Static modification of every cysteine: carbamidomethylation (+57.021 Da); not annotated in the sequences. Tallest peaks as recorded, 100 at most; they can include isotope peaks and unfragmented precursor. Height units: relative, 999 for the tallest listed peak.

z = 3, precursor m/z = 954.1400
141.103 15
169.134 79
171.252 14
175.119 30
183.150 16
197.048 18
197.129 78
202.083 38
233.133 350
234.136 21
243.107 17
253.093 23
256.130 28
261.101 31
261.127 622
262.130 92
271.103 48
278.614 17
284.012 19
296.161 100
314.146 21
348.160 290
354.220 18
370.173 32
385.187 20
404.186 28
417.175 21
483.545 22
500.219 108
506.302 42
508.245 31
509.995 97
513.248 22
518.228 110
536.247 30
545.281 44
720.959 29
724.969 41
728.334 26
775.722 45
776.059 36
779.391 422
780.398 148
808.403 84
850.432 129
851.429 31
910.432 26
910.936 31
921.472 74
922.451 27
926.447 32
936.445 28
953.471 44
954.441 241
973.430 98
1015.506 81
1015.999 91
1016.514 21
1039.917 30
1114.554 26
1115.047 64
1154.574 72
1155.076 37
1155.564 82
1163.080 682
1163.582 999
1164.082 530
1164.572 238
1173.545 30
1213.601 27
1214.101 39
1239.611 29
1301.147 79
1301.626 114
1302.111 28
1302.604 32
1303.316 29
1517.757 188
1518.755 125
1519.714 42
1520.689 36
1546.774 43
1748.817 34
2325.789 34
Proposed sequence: M(+15.99)LSSTPPTPIACAPSAVNQAAPHQQNR, probability 0.90
Modified residues: oxidation on M1
Precursor mass error: +7.9 ppm
Backbone bonds with an ion: 14 of 26
Source protein: Nuclear receptor corepressor 1 (NCOR1, O75376)
Position in protein: 2392-2418
Protein's organism: Homo sapiens
Order taken from the database: M1-L2, P7-T8, P9-I10, C12-A13, P14-Q19, P22-H23, Q24-N26
Peak identities: 175.119: y_1, 197.129: b_2-CH4SO, 233.133: a_2, 234.136: a_2 iso1, 243.107: int. NQ, 256.130: int. APS, 261.127: b_2, 262.130: b_2 iso1, 296.161: int. TPP, 314.146: int. NQA, 348.160: b_3, 417.175: b_4-H2O, 508.245: a_5, 513.248: int. PIACA, 518.228: b_5-H2O, 536.247: b_5, 545.281: y_4, 779.391: y_6, 780.398: y_6 iso1, 850.432: y_7, 851.429: y_7 iso1, 910.432: y_17(2+), 910.936: y_17(2+) iso1, 921.472: y_8, 1015.506: y_19(2+), 1015.999: y_19(2+) iso1, 1114.554: y_21(2+), 1115.047: y_21(2+) iso1, 1154.574: y_22-NH3(2+), 1155.076: y_22-NH3(2+) iso1, 1163.080: y_22(2+), 1163.582: y_22(2+) iso1, 1164.082: y_22(2+) iso2, 1213.601: y_23(2+), 1214.101: y_23(2+) iso1, 1517.757: y_14, 1518.755: y_14 iso1, 1748.817: y_16

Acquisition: Organism(s): Homo sapiens. Sample conditions: strain: HEK293T; material: cells; method: Q Exactive, data-dependent MS/MS. Digestion was done with trypsin. The peptide ions were fragmented by HCD.